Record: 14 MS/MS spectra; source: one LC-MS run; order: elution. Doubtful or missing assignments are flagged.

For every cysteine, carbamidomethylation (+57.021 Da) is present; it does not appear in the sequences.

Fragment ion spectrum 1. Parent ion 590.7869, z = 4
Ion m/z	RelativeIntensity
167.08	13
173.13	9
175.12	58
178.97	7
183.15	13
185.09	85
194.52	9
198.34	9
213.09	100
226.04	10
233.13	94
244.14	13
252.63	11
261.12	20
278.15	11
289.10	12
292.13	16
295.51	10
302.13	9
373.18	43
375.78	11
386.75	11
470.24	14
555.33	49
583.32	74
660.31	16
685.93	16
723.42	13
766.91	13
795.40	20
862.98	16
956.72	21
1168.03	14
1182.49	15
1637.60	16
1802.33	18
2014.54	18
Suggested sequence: RSEPIPDPYQCPSGFSRPNR 90%
Precursor mass error: +2.4 ppm
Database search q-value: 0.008
Measured neutral mass: 2359.118 Da
Order not fixed by the main ion series: R1-S2, P6-D7, P8-N19
Peak annotations: 175.12 = y1, 244.14 = b2, 292.13 = int(SGF), 373.18 = b3, 470.24 = b4, 555.33 = a5, 583.32 = b5, 795.40 = b7

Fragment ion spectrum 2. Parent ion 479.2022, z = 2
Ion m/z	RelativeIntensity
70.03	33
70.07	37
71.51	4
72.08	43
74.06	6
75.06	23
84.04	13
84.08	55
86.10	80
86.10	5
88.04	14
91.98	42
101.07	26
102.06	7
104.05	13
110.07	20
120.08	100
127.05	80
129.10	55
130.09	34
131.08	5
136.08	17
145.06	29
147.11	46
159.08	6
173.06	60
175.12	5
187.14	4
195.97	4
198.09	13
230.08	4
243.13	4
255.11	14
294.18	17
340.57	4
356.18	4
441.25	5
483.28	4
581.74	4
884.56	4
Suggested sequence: GDGDGDFFK 65%
Measured neutral mass: 956.390 Da
Peak annotations: 84.08 = imm K-NH3, 88.04 = imm D, 120.08 = imm F, 129.10 = y1-H2O, 130.09 = y1-NH3, 145.06 = a2, 147.11 = y1, 173.06 = b2, 230.08 = b3, 294.18 = y2, 441.25 = y3

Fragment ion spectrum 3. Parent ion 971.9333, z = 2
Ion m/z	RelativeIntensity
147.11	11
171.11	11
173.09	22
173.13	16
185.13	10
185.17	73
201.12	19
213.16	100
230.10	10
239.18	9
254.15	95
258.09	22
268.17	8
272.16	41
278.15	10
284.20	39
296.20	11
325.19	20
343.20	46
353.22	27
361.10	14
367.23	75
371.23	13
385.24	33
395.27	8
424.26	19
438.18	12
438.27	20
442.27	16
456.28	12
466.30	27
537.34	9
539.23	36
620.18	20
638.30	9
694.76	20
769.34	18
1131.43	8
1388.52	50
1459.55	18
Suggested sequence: no confident match
Measured neutral mass: 1941.852 Da

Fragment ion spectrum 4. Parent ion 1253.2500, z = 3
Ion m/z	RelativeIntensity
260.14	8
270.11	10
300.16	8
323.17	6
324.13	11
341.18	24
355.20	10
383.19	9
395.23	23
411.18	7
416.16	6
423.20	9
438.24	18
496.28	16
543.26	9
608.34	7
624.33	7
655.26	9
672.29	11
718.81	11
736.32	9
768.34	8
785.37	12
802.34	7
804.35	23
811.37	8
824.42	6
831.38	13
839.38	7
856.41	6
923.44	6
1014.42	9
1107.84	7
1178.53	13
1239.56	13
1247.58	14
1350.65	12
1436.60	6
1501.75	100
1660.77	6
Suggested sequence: unassigned
Measured neutral mass: 3756.728 Da

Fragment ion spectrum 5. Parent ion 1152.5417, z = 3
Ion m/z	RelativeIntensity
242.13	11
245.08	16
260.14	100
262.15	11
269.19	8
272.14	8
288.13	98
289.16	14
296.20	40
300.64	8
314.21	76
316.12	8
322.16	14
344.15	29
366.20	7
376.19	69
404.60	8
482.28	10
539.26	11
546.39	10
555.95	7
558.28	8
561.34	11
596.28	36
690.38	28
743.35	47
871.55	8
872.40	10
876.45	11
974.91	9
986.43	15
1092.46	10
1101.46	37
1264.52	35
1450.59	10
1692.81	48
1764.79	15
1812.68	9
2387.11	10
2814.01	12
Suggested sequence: not identified
Measured neutral mass: 3454.603 Da

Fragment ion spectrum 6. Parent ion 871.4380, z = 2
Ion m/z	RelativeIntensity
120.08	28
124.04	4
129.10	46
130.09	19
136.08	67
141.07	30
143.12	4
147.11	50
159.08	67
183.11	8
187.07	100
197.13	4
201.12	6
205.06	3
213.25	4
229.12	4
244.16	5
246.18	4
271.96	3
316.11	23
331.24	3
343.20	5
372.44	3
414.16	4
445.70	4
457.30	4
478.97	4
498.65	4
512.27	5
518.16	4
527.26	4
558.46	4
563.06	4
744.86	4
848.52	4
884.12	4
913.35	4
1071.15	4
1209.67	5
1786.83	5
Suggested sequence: none found
Measured neutral mass: 1740.861 Da

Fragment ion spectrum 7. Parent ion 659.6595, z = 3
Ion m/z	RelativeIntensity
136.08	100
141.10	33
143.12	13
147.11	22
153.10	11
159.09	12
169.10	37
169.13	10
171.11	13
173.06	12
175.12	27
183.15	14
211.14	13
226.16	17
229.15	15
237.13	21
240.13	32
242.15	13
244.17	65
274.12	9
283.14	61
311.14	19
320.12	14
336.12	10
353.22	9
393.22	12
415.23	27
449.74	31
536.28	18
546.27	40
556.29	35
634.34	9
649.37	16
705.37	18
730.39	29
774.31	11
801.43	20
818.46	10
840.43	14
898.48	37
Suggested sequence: unidentified
Measured neutral mass: 1975.957 Da

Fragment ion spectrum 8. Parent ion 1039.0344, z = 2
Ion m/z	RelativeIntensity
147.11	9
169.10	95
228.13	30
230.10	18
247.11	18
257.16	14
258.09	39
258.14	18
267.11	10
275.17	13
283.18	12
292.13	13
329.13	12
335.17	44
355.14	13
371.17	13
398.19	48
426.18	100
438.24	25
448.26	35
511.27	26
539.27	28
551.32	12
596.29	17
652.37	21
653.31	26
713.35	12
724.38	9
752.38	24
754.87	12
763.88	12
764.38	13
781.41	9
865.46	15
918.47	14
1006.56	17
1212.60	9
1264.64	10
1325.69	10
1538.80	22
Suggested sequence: APQPEVRRYDLPMDVYK 55%
Measured neutral mass: 2076.054 Da
Peak annotations: 147.11 = y1, 169.10 = b2, 752.38 = y6, 865.46 = y7, 1212.60 = b10, 1325.69 = b11

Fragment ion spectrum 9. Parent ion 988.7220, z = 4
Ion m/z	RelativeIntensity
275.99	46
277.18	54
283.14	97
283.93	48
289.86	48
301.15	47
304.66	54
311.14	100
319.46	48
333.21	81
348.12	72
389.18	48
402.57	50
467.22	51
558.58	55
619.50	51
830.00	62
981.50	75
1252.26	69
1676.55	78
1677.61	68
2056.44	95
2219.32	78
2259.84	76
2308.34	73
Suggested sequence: no confident match
Measured neutral mass: 3950.859 Da

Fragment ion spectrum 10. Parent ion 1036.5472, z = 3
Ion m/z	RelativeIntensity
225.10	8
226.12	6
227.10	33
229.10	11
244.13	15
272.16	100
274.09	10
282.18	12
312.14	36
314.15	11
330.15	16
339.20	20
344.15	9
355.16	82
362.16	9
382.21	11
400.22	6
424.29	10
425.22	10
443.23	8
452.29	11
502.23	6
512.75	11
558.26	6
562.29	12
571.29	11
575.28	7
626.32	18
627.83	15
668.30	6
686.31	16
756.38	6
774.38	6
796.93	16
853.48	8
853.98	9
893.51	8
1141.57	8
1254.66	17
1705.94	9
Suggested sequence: unknown
Measured neutral mass: 3106.620 Da

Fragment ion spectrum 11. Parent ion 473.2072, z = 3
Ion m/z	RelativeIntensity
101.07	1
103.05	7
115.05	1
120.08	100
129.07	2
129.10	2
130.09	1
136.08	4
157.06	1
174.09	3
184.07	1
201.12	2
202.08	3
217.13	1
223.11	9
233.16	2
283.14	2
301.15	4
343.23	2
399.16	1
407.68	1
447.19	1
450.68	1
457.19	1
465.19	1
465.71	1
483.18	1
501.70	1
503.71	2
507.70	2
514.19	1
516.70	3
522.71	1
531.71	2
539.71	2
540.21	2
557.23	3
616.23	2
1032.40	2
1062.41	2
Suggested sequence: unassigned
Measured neutral mass: 1416.600 Da

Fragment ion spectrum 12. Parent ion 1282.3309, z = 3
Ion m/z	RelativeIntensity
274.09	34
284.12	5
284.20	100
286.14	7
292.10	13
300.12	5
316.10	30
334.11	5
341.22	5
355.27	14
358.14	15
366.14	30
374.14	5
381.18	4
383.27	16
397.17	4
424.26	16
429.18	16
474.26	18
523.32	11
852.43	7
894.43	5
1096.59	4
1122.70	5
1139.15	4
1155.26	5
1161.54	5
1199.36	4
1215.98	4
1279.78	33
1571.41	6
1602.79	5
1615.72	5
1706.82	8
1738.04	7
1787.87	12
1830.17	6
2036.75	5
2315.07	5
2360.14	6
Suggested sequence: unknown
Measured neutral mass: 3843.971 Da

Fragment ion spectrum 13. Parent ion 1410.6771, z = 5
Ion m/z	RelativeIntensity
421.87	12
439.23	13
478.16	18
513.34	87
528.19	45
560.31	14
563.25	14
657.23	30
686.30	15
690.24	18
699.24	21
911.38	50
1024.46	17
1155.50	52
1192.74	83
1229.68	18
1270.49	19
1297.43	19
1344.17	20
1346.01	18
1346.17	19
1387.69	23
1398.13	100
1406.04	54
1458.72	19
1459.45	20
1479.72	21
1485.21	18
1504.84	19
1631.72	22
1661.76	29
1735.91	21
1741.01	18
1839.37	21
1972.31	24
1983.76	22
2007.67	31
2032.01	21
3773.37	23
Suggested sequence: none found
Measured neutral mass: 7048.349 Da

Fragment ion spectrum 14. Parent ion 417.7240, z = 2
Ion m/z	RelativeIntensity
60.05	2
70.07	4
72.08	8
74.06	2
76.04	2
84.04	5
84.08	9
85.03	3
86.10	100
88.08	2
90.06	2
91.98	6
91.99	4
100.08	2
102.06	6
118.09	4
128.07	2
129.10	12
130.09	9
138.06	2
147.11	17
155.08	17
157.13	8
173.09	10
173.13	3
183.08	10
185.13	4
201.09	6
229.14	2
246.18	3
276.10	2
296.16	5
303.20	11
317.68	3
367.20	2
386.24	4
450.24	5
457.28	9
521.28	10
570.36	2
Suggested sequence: not identified
Measured neutral mass: 833.433 Da

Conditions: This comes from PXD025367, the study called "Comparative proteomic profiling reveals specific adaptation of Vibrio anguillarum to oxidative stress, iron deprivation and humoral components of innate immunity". Cultures in LB with 2% salt (LBs20) at 25°C harvested at several OD600 values or grown in M9va with salmon serum; pellet and secretome separated, bead homogenization, TCA precipitation, trypsin digestion, nanoLC-MS/MS on Ultimate 3000 with Q Exactive. Conditions of this sample: organism: Vibrio anguillarum. The digest was prepared with trypsin. Acquisition details: instrument Q Exactive, fragmentation HCD.